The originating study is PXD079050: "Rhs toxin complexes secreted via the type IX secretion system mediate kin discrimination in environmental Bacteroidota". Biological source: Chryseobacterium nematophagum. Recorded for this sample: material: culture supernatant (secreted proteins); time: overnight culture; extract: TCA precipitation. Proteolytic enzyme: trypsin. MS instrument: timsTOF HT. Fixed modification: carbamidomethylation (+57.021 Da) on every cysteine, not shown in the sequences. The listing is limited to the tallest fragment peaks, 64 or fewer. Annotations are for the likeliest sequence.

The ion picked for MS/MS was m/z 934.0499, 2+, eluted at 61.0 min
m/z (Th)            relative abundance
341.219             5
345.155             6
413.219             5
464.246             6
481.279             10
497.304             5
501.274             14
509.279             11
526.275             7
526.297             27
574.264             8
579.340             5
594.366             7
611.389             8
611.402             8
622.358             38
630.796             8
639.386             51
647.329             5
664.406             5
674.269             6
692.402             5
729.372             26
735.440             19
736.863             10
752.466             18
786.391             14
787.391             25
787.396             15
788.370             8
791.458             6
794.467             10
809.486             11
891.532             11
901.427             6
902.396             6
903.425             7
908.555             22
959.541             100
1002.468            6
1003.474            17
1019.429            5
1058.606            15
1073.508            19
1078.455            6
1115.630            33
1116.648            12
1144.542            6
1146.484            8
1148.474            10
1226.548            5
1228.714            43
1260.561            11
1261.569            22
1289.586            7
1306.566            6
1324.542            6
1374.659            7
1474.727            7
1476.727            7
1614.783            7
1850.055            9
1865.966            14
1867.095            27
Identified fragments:
- 341.219: b3
- 526.297: b5
- 611.389: a6
- 622.358: b6-NH3
- 639.386: b6
- 735.440: b7-NH3
- 752.466: b7
- 809.486: b8
- 891.532: b9-NH3
- 908.555: b9
- 959.541: y9
- 1058.606: y10
- 1115.630: y11
- 1228.714: y12
- 1867.095: prec
Putative peptide: LINANILGVPLETIATSK
Confidence: strong
Next best: none
Mods: none; Formula: C84H147N21O26; Calculated monoisotopic mass: 1866.0826 Da; Mass error: +1.4 ppm; Share of listed intensity explained: 49%; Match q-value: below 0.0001; From protein: RHS repeat protein (D1632_02290, A0A3M7LE58); Residues: 591-608